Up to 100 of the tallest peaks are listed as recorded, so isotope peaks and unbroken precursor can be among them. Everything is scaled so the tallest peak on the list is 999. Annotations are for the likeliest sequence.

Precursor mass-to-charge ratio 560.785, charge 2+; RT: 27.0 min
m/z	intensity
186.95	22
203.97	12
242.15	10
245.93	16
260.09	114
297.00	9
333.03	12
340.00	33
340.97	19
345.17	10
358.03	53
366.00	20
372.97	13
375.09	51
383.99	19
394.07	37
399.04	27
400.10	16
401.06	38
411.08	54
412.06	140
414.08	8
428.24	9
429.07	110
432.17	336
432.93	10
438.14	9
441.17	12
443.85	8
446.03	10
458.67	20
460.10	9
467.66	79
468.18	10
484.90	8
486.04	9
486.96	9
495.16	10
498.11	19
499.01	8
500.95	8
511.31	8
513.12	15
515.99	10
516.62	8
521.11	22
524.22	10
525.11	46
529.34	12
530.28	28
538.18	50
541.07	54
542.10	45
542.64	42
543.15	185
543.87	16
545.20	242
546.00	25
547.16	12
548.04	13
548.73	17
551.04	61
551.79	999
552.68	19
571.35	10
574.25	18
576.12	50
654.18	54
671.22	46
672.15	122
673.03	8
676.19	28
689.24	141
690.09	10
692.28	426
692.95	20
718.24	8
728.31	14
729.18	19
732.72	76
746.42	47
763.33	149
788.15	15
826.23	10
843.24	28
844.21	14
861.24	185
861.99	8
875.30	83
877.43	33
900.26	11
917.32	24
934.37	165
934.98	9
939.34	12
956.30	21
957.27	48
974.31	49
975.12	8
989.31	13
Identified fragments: y2 +IK at 260.09; y3 +D at 375.09; y4 +G at 432.17; y5 +I at 545.20; y6 +F at 692.28; y7 +A at 763.33; y8 +N at 877.43; y9 +G at 934.37; y9++ at 467.66; b2 +AD at 186.95; b4 +GN at 358.03; b5 +A at 429.07; b6 +F at 576.12; b7 +I at 689.24; b9 +GD at 861.24; b10 +I at 974.31; y9-NH3 at 917.32; b4-H2O at 340.00; b5-H2O at 411.08; b5-NH3 at 412.06; b7-H2O at 671.22; b7-NH3 at 672.15; b9-H2O at 843.24; b10-H2O at 956.30; b10-NH3 at 957.27; a5 at 401.06; parent-H2O++ at 551.79; y5 13C at 546.00; b7-NH3 13C at 673.03; b7 13C at 690.09; b10 13C at 975.12
Candidate: ADGNAFIGDIK - 0.99
PTMs: none
Calculated monoisotopic mass: 1119.5560 Da
Bonds covered: 9 of 10
Species: Homo sapiens

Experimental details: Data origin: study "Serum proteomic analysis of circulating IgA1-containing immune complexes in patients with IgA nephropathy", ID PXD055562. The sample comes from Homo sapiens. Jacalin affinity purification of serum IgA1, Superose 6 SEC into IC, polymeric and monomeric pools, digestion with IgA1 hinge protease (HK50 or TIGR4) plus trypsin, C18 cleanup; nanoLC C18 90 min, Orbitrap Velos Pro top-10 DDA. Recorded for this sample: material: blood serum; extract: monomeric IgA1 fraction. The protease here was trypsin. The mass spectrometer was LTQ Orbitrap Velos. Fragment m/z values are accurate only to about 0.5.